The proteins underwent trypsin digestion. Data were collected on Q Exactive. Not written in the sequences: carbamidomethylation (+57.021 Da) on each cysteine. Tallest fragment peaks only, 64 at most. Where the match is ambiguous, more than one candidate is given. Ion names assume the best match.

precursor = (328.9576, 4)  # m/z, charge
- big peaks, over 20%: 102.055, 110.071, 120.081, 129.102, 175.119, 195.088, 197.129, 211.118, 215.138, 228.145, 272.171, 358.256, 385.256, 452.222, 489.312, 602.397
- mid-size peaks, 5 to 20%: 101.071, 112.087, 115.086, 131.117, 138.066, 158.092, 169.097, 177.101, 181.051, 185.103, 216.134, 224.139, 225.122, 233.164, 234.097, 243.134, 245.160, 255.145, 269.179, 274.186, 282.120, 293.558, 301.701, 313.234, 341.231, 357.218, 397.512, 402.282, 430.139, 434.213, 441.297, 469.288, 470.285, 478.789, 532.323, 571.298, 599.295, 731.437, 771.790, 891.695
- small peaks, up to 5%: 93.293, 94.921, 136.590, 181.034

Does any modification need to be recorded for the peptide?
No, there is none to report.

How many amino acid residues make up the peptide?
Residue count: 11.

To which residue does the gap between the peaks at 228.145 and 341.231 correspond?
Gap 113.086: leucine or isoleucine (L/I), residue mass 113.084.

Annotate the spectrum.
mz,ion
101.071,Q immonium
102.055,E immonium
112.087,R-17 immonium
158.092,y1-17
175.119,y1
211.118,b2-17
215.138,int LE-28
216.134,int SK
225.122,int LE-18
228.145,b2
243.134,int LE
245.160,y4^2
274.186,y2
301.701,y5^2
313.234,a3
341.231,b3
357.218,y6-18^2
385.256,y3-17
402.282,y3
469.288,b4
489.312,y4
602.397,y5
731.437,y6

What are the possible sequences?
ARLQLELSKVR (prob. 99%)
Apparently also in the isolation window: HGSLGFLPR (3+, m/z 328.52): b2 195.088, y2 272.171, b3 282.120, b5 452.222, y4 532.323, b6 599.295